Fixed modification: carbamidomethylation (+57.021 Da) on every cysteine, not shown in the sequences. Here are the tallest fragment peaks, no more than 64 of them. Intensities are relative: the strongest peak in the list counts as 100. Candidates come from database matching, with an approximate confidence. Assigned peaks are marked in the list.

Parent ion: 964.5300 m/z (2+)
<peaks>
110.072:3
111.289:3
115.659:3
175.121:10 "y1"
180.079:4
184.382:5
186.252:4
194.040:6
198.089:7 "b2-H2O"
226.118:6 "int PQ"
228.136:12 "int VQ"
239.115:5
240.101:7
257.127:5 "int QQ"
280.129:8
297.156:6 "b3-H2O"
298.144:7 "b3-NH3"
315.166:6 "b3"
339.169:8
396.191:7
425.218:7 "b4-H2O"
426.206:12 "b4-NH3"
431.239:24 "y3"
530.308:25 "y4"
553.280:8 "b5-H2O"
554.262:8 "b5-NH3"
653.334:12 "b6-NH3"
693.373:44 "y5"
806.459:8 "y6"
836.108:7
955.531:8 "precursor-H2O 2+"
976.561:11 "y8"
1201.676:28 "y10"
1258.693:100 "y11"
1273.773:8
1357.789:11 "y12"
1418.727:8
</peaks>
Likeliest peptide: QSVQQVGPQGLLYVQQR
Conf.: 99%
Molecular formula: C84H138N26O26 | Calculated monoisotopic mass: 1927.0276 Da | Share of listed intensity explained: 81%

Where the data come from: The specimen is from Homo sapiens. Fragmentation = HCD.